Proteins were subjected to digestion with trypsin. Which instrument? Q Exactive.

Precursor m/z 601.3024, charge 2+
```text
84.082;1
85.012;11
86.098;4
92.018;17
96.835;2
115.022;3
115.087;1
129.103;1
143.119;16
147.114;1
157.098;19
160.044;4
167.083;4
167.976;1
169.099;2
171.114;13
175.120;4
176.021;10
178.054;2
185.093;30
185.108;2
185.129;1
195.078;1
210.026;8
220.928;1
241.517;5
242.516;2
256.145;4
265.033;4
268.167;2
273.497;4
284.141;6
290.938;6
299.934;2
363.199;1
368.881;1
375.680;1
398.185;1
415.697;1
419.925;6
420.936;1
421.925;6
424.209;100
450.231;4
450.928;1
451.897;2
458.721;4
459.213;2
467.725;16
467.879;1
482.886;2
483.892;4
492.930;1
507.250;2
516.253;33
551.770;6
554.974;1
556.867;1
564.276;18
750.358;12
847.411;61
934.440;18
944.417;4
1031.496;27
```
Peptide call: VAPSPWNSSTR
Match confidence: high, 99%
Modifications: none
Elemental formula: C52H80N16O17
Theoretical neutral mass: 1200.5887 Da
Error: +1.3 ppm
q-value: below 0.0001
Neutral mass: 1200.590 Da
Order not fixed by the main ion series: S9-T10
Ions assigned: 143.119 a2 | 157.098 internal PS-CO | 167.083 internal PS-H2O | 169.099 internal AP | 171.114 b2 | 175.120 y1 | 185.093 internal PS | 256.145 internal PW-CO | 268.167 b3 | 284.141 internal PW | 363.199 y3 | 375.680 y6 2+ | 398.185 internal PWN | 415.697 y7-NH3 2+ | 424.209 y7 2+ | 450.231 y4 | 458.721 y8-H2O 2+ | 459.213 y8-NH3 2+ | 467.725 y8 2+ | 507.250 y9-H2O 2+ | 516.253 y9 2+ | 551.770 y10 2+ | 564.276 y5 | 750.358 y6 | 847.411 y7 | 934.440 y8 | 1031.496 y9